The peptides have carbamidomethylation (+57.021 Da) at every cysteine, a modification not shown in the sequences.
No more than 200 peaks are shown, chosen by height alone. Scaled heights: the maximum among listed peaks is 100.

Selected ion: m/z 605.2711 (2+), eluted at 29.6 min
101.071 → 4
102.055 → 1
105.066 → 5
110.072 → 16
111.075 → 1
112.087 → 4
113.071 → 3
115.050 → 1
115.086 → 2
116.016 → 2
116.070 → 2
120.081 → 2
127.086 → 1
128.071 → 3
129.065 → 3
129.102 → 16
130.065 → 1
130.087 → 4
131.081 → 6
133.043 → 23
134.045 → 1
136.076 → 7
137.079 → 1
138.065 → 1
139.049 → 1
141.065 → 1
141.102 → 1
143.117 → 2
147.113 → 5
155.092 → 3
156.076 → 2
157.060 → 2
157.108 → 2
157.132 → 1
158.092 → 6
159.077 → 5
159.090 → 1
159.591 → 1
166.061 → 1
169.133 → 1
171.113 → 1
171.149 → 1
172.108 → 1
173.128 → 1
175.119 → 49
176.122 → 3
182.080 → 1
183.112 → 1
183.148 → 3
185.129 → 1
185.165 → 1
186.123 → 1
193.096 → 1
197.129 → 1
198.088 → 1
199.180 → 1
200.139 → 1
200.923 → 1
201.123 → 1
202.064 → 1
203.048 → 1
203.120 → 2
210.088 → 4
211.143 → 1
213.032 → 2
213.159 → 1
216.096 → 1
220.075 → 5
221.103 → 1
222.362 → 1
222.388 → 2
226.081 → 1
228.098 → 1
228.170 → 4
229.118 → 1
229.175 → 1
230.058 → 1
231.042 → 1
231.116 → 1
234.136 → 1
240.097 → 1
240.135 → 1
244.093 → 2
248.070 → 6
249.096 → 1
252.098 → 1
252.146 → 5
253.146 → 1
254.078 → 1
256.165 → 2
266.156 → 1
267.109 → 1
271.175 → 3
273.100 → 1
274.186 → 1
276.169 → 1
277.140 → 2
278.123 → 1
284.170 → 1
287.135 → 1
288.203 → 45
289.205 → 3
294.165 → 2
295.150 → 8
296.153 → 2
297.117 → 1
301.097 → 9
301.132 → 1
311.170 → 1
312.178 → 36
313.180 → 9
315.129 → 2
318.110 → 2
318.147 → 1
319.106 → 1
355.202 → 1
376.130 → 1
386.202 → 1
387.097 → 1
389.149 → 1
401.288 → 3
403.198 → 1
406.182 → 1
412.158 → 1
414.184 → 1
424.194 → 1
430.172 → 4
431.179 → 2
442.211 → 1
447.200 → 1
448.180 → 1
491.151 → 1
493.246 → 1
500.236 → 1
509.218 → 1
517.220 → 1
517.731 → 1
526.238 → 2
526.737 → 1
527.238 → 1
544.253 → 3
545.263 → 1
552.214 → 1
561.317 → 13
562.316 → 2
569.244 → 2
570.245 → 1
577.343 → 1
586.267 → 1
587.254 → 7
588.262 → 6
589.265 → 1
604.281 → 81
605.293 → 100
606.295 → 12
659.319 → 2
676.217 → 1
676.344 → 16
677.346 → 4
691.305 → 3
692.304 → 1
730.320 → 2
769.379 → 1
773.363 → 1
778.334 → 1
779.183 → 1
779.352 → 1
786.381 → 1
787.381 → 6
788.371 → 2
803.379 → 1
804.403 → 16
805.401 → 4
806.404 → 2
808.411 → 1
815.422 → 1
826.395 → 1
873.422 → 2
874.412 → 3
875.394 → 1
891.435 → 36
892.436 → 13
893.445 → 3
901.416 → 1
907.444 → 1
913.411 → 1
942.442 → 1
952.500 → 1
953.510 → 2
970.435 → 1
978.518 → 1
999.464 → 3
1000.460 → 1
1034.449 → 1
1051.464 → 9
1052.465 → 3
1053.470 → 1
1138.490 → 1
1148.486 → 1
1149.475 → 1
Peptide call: ASCSQDCLIR, very strong
Modified residues: only the fixed ones; Theoretical neutral mass: 1208.5278 Da; Share of listed intensity explained: 41%; Cleavages seen: 9 of 9; Protein: Elongator complex protein 2 (ELP2, Q6IA86); Position in protein: 225-234; Organism: Homo sapiens; Measured neutral mass: 1208.528 Da
Ion assignments:
- 101.071: Q immonium
- 112.087: R-NH3 immonium
- 131.081: a2
- 133.043: C(cam) immonium
- 134.045: C(cam) immonium isotope
- 141.065: b2-H2O
- 157.108: y1-H2O
- 158.092: y1-NH3
- 159.077: b2
- 175.119: y1
- 176.122: y1 isotope
- 198.088: int. SQ-H2O
- 216.096: int. SQ
- 220.075: int. SC-CO
- 230.058: int. SC-H2O
- 244.093: int. QD
- 248.070: int. SC
- 271.175: y2-NH3
- 288.203: y2
- 289.205: y2 isotope
- 301.097: b3-H2O
- 319.106: b3
- 376.130: int. CSQ
- 389.149: int. DCL
- 401.288: y3
- 526.238: y8^2+
- 526.737: y8^2+ isotope
- 527.238: y8^2+ 2nd isotope
- 561.317: y4
- 562.316: y4 isotope
- 659.319: y5-NH3
- 676.344: y5
- 677.346: y5 isotope
- 787.381: y6-NH3
- 804.403: y6
- 805.401: y6 isotope
- 806.404: y6 2nd isotope
- 873.422: y7-H2O
- 874.412: y7-NH3
- 891.435: y7
- 892.436: y7 isotope
- 893.445: y7 2nd isotope
- 1051.464: y8
- 1052.465: y8 isotope
- 1053.470: y8 2nd isotope
- 1138.490: y9

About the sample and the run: organism=Homo sapiens. Recorded for this sample: material: liver tissue; method: LC-MS/MS, Q Exactive HF. The method of fragmentation was HCD.